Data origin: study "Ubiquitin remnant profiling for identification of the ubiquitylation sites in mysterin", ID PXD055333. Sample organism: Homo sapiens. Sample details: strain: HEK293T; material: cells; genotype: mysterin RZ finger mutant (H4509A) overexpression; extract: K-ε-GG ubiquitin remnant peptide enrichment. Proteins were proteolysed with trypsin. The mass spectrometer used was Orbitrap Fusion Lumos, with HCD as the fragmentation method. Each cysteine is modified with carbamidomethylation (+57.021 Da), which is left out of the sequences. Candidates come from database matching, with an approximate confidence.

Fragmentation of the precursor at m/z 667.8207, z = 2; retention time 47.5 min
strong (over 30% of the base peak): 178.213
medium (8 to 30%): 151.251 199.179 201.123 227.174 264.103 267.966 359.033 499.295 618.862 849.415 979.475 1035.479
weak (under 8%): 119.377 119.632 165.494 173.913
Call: DIAWTEDSK(+114.04)R (possible)
Precursor neutral mass: 1333.627 Da
Marked peaks: 201.123 [a(2)]; 849.415 [y(6)]; 1035.479 [y(7)]